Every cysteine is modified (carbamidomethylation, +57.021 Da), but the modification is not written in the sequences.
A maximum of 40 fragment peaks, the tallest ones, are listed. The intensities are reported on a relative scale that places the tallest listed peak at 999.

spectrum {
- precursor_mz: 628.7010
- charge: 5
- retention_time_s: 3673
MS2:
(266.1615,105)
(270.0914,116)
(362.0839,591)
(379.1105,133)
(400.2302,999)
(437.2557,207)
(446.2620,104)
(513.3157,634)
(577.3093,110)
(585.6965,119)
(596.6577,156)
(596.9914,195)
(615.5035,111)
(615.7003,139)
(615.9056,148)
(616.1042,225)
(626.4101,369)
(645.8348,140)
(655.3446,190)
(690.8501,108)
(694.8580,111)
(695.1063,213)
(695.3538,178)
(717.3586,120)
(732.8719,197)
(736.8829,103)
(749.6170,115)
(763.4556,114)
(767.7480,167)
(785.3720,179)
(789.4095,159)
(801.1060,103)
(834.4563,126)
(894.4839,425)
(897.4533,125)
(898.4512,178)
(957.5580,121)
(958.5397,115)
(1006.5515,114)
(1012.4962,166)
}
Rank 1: CAMCDTVFTHKPLLSSHFDQHLLPQR as its M+1 isotope - 90%
Modified residues: only the fixed ones
Chemical formula: C137H212N40O39S3
Share of listed intensity explained: 48%
Source protein: Zinc finger protein 687 (ZNF687, Q8N1G0)
Protein positions: 829-854
Species: Homo sapiens
Neutral mass: 3138.469 Da (M+1 peak)
Order not fixed by the main ion series: C1-D5, T6-V7, F8-H10, P12-L13, H21-L22, P24-R26
Marked peaks: 400.23 [y_3 +PQR] | 513.32 [y_4 +L] | 763.46 [y_6 +HL] | 446.26 [y_7 2+ +Q] | 1006.55 [y_8 +D] | 577.31 [y_9 2+ +F] | 645.83 [y_10 2+ +H] | 732.87 [y_12 2+ +SS] | 789.41 [y_13 2+ +L] | 894.48 [y_15 2+ +PL] | 596.66 [y_15 3+] | 958.54 [y_16 2+ +K] | 767.75 [y_19 3+ +FTH] | 834.46 [y_21 3+ +TV] | 266.16 [internal HK] | 596.99 [y_15 3+ 13C]

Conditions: Sample origin: Homo sapiens. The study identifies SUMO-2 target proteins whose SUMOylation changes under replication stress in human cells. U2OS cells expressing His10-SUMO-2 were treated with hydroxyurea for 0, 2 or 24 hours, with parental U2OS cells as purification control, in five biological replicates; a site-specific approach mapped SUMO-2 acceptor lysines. Sample conditions: strain: U2OS; treatment: hydroxyurea; time: 24 h; extract: His10-SUMO-2 conjugate purification (denaturing). The digesting enzyme was trypsin. For these spectra the fragmentation method was HCD.